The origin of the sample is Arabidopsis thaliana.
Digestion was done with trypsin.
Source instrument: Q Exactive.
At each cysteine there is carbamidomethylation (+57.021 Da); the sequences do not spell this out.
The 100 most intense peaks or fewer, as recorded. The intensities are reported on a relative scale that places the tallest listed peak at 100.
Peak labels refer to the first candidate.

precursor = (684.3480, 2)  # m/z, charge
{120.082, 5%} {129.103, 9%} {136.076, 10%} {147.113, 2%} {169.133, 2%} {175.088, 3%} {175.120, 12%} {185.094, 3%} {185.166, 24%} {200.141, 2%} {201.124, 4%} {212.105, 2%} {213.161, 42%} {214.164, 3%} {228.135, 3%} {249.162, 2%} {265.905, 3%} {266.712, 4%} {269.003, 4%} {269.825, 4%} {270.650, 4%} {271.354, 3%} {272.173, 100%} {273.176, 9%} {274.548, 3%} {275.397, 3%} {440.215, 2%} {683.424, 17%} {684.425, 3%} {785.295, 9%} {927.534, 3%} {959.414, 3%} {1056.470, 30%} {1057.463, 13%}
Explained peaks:
175.120  y1
185.166  a2
200.141  internal NL-CO
213.161  b2
214.164  b2 isotope
228.135  internal NL
272.173  y2
273.176  y2 isotope
440.215  internal PDNL
959.414  y8
1056.470  y9
Assignment: VLVPDNLDDDPR (90%)
Modified residues: none; Elemental formula: C58H94N16O22; Precursor mass error: +6.3 ppm; Matched intensity: 67%; Cleavages seen: 5 of 11; Observed mass: 1366.681 Da; Residues whose order the peaks leave open: V1-L2, D5-D10